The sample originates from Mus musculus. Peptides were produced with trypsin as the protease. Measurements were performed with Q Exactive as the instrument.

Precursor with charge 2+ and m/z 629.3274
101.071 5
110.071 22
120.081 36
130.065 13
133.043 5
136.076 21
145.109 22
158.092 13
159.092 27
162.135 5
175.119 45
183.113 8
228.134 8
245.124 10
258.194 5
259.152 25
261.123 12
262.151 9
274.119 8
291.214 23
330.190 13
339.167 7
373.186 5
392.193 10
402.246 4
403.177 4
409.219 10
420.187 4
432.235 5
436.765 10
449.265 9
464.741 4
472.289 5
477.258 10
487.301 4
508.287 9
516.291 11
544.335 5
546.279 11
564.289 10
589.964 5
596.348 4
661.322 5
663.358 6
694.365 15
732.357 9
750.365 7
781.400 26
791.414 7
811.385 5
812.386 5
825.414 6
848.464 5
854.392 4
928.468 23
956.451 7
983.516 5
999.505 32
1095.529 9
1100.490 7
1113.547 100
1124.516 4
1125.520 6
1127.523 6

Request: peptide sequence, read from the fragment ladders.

Since the precursor at m/z 629.3274 has charge 2+, its neutral mass is 1256.640 Da.

y series from the C-terminal end, starting value H2O + H+ (19.018):
y1 175.119: +156.101 = R
y2 262.151: +87.032 = S
y3 409.219: +147.068 = F
y4 508.287: +99.068 = V
y5 694.365: +186.078 = W
y6 781.400: +87.035 = S
y7 928.468: +147.068 = F
y8 999.505: +71.037 = A
Last y -> MH+ (whole peptide): 258.14 = N with the terminal +144.10

b-ion series, N-terminus onward, starting at 1.007 (a proton):
b1 259.152: +258.145 = N with the terminal +144.10
b2 330.190: +71.038 = A
b3 477.258: +147.068 = F
b4 564.289: +87.031 = S
b5 750.365: +186.076 = W

matched_peptide = [+144.1021]-NAFSWVFSR; calculated_mass = 1256.642 Da.

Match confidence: 0.99
Assigned peaks: imm(F) 120.08 | whole tag 145.11 | y1-NH3 158.09 | imm(W) 159.09 | y1 175.12 | y2-NH3 245.12 | b1 259.15 | y2 262.15 | SW internal 274.12 | b2 330.19 | SWV internal 373.19 | y3-NH3 392.19 | y3 409.22 | a3 449.27 | y7²⁺ 464.74 | b3 477.26 | y4 508.29 | b4-H2O 546.28 | b4 564.29 | y5 694.37 | b5-H2O 732.36 | b5 750.37 | y6 781.40 | y7 928.47 | y8 999.51